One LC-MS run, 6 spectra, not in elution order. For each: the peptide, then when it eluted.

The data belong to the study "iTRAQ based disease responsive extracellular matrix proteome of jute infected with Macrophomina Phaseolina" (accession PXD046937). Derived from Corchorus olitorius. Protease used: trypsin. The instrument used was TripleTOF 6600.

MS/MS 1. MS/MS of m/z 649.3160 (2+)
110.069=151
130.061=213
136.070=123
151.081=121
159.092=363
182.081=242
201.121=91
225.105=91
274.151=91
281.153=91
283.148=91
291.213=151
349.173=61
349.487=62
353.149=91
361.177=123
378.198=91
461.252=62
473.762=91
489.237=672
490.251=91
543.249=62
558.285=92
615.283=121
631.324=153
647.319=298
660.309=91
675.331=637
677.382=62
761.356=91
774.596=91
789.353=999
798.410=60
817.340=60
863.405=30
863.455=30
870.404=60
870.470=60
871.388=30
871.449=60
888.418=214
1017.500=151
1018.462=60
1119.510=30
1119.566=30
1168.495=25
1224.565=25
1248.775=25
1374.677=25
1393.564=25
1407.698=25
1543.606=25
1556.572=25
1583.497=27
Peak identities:
159.092: imm. W
182.081: y1
281.153: y2
361.177: b2
461.252: a3
489.237: b3
647.319: a4
675.331: b4
761.356: a5
789.353: b5
870.404: b6-H2O
871.388: b6-NH3
888.418: b6
1017.500: b7
Likeliest peptide: [iTRAQ4plex]-SEQWNVEVY
Confidence: firm
Could also be: none
Recorded at 20.5 min

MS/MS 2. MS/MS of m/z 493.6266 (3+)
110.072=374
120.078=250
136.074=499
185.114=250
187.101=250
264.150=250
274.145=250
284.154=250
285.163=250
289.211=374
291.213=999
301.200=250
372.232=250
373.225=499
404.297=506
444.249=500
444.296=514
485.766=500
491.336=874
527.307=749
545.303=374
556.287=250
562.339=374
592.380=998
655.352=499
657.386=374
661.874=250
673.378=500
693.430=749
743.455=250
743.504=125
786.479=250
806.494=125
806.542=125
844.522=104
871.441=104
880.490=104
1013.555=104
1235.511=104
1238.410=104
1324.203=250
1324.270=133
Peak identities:
274.145: b1
291.213: y1
373.225: b2
404.297: y2
444.249: b3
491.336: y3
527.307: b4-H2O
545.303: b4
592.380: y4
655.352: b5-H2O
673.378: b5
693.430: y5
786.479: b6
806.494: y6
Likeliest peptide: [iTRAQ4plex]-EVATQITTSLK[iTRAQ4plex]
Confidence: firm
Could also be: none
Recorded at 14.3 min

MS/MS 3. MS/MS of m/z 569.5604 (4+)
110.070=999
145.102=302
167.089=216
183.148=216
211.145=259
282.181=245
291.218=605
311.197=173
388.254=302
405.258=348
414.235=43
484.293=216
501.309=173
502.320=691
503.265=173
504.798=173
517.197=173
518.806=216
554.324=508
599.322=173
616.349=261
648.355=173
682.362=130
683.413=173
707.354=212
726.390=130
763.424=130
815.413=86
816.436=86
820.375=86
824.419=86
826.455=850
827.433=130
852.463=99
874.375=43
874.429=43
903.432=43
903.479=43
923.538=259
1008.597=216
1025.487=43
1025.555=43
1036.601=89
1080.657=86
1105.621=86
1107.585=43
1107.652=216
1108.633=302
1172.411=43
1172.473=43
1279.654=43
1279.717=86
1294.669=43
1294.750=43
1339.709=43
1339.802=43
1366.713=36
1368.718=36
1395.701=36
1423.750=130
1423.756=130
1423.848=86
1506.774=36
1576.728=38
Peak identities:
110.070: imm. H
183.148: int PL-CO
211.145: int PL
282.181: int PLA
291.218: y1
405.258: y2
502.320: y3
518.806: b8^2
554.324: b9^2
599.322: y4-NH3
616.349: y4
648.355: b11^2
826.455: b6
852.463: y6
923.538: b7
1008.597: a8
1036.601: b8
1107.652: b9
1366.713: b12
1423.750: b13
Likeliest peptide: [iTRAQ4plex]-ELRPADPLAMGAGHVNPNK[iTRAQ4plex]
Confidence: firm
Could also be: none
Recorded at 14.5 min

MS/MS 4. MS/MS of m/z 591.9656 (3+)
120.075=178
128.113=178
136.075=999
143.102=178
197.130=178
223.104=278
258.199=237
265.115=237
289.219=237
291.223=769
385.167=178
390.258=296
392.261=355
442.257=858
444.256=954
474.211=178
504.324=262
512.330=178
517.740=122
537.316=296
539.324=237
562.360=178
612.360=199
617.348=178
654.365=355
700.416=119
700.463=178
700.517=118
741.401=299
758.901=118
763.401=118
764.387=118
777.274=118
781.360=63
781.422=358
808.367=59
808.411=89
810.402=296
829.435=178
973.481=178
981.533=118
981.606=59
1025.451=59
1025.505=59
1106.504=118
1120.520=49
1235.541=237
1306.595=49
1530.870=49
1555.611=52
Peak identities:
136.075: imm. Y
258.199: b1
291.223: y1
385.167: int PAES
392.261: y2
444.256: b3
539.324: y3
612.360: b5
654.365: y4
741.401: b6
810.402: b7-H2O
973.481: b8-H2O
1120.520: b9
1235.541: b10
Likeliest peptide: [iTRAQ4plex]-LGEPAESYEDFTK[iTRAQ4plex]
Confidence: firm
Could also be: none
Recorded at 18.5 min

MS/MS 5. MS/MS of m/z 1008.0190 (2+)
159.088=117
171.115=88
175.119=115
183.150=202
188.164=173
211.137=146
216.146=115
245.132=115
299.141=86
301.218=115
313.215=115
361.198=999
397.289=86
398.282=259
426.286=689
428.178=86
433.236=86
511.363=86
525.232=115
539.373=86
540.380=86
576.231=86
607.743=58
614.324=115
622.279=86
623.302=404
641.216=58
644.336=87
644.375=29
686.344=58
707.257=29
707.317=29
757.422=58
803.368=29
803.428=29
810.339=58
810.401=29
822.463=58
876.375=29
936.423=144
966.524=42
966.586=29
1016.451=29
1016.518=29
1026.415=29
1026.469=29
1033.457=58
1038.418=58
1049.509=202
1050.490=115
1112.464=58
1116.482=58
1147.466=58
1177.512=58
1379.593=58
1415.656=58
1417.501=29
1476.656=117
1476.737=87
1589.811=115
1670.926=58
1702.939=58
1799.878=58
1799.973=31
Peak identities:
175.119: y1
216.146: b1
361.198: y2
398.282: a3
426.286: b3
428.178: int PTND
539.373: b4
576.231: int PTDFD
623.302: y4
936.423: y7
966.524: b8
1049.509: y8
1147.466: y9-NH3
1379.593: y11
1476.656: y12
1589.811: y13
1799.878: y15
Likeliest peptide: [iTRAQ4plex]-APILPTNDLPTDFDWR
Confidence: firm
Could also be: none
Recorded at 36.8 min

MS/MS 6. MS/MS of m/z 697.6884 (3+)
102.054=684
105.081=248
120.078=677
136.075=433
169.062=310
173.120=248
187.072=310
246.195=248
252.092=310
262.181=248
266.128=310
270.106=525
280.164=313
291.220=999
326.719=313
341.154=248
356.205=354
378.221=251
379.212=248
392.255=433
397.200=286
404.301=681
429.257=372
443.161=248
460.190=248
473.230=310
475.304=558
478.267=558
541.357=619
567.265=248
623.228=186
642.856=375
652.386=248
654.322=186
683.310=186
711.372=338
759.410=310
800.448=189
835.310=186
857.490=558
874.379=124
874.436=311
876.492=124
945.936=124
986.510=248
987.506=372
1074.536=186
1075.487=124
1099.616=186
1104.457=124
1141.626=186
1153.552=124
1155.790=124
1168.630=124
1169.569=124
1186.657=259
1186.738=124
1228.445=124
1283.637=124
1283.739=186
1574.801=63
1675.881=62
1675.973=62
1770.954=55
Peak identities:
102.054: imm. E
291.220: y1
379.212: int QHI
404.301: y2
429.257: y6^2
443.161: b4-H2O
541.357: y3
652.386: y4-NH3
800.448: y5
857.490: y6
986.510: y7
1099.616: y8
1168.630: y9-H2O
1169.569: y9-NH3
1186.657: y9
1283.739: y10
1770.954: y15-H2O
Likeliest peptide: [Acetyl]-MEGTVFTPSLEGMQHIK[iTRAQ4plex]
Confidence: firm
Could also be: none
Recorded at 32.2 min